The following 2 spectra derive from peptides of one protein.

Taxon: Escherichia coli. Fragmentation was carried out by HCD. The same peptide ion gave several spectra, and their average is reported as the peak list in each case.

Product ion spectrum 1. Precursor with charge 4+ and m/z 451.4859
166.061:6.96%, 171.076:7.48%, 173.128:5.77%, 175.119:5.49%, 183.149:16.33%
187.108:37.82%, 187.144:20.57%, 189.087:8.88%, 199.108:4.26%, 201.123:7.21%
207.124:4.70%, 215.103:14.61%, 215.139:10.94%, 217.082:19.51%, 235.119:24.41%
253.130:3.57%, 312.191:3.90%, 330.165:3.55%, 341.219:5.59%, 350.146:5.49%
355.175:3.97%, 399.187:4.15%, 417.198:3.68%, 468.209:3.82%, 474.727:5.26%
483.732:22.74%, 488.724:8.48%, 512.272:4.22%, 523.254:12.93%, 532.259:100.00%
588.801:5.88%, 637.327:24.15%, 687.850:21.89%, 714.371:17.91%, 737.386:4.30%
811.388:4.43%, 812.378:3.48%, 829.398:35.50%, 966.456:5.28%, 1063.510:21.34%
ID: ITDVTPIPHN[+0.9840]GC[+57.0215]RPPK (near certain, 99%)
Ion assignments:
166.061:6.96% (unassigned), 171.076:7.48% (unassigned), 173.128:5.77% (internal VT-CO), 175.119:5.49% (unassigned), 183.149:16.33% (unassigned)
187.108:37.82% (internal DV-CO), 187.144:20.57% (a2), 189.087:8.88% (internal TD-CO), 199.108:4.26% (internal TP), 201.123:7.21% (internal VT)
207.124:4.70% (internal PH-CO), 215.103:14.61% (internal DV), 215.139:10.94% (b2), 217.082:19.51% (internal TD), 235.119:24.41% (internal PH)
253.130:3.57% (unassigned), 312.191:3.90% (internal TPI), 330.165:3.55% (b3), 341.219:5.59% (y3), 350.146:5.49% (internal PHN[+0.9840])
355.175:3.97% (y9+++), 399.187:4.15% (unassigned), 417.198:3.68% (internal TDVT), 468.209:3.82% (unassigned), 474.727:5.26% (unassigned)
483.732:22.74% (y8++), 488.724:8.48% (unassigned), 512.272:4.22% (b5-H2O), 523.254:12.93% (unassigned), 532.259:100.00% (y9++)
588.801:5.88% (y10++), 637.327:24.15% (y11++), 687.850:21.89% (y12++), 714.371:17.91% (y6), 737.386:4.30% (y13++)
811.388:4.43% (unassigned), 812.378:3.48% (y7-NH3), 829.398:35.50% (y7), 966.456:5.28% (y8), 1063.510:21.34% (y9)

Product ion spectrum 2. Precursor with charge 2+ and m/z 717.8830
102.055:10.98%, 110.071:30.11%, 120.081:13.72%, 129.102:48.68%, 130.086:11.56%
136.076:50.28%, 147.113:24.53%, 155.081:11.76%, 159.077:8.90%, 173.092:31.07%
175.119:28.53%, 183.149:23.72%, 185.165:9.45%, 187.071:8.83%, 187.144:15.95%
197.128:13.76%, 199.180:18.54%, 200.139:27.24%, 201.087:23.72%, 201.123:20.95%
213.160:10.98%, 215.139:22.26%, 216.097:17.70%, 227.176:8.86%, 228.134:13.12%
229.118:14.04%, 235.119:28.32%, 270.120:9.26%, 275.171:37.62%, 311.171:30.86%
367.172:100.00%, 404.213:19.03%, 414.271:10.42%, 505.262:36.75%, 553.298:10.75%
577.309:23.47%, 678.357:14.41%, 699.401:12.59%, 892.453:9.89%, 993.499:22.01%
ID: ITNITDVTPIPHN (near certain, 99%)
Ion assignments:
102.055:10.98% (unassigned), 110.071:30.11% (immonium H), 120.081:13.72% (unassigned), 129.102:48.68% (unassigned), 130.086:11.56% (unassigned)
136.076:50.28% (unassigned), 147.113:24.53% (unassigned), 155.081:11.76% (unassigned), 159.077:8.90% (unassigned), 173.092:31.07% (unassigned)
175.119:28.53% (unassigned), 183.149:23.72% (unassigned), 185.165:9.45% (unassigned), 187.071:8.83% (unassigned), 187.144:15.95% (a2)
197.128:13.76% (b2-H2O), 199.180:18.54% (unassigned), 200.139:27.24% (unassigned), 201.087:23.72% (unassigned), 201.123:20.95% (unassigned)
213.160:10.98% (unassigned), 215.139:22.26% (b2), 216.097:17.70% (unassigned), 227.176:8.86% (unassigned), 228.134:13.12% (unassigned)
229.118:14.04% (unassigned), 235.119:28.32% (unassigned), 270.120:9.26% (y2), 275.171:37.62% (unassigned), 311.171:30.86% (b3-H2O)
367.172:100.00% (y3), 404.213:19.03% (unassigned), 414.271:10.42% (unassigned), 505.262:36.75% (unassigned), 553.298:10.75% (unassigned)
577.309:23.47% (y5), 678.357:14.41% (y6), 699.401:12.59% (unassigned), 892.453:9.89% (y8), 993.499:22.01% (y9)

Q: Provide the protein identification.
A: Small ribosomal subunit protein uS11 (rpsK, P0A7R9).

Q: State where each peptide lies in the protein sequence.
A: ITNITDVTPIPHN (107-119), ITDVTPIPHNGCRPPK (110-125).

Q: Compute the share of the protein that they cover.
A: 19 of the 129 residues, or 15%.